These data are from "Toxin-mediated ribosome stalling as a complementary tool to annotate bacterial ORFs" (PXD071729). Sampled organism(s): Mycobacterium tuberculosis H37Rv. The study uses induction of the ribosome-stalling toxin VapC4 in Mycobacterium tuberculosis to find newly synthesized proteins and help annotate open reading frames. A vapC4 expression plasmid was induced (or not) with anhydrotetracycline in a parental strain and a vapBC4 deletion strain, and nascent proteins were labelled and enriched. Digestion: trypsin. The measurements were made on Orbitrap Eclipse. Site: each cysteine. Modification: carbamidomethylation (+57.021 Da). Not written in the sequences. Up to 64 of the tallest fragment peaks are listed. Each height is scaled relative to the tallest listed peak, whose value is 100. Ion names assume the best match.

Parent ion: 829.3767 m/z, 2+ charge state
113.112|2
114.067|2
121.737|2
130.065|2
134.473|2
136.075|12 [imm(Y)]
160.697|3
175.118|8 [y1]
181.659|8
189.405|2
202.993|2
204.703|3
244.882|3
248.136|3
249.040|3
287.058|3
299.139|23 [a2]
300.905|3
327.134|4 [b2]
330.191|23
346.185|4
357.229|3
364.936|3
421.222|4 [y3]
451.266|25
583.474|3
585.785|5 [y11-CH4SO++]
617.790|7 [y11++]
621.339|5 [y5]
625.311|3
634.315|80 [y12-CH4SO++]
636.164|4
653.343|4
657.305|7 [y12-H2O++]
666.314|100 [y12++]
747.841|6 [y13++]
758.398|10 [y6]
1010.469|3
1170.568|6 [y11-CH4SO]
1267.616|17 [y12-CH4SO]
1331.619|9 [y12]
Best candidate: YYPGGCTTHSIVM[Oxidation]R, 99%
Mods: oxidation on M13 | Elemental formula: C71H108N20O22S2 | Mass error: -0.0 ppm | Intensity explained: 72% | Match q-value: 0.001 | From protein: Fructose-1,6-bisphosphatase class 2 (glpX, P9WN21) | Residues: 312-325 | Organism: Mycobacterium tuberculosis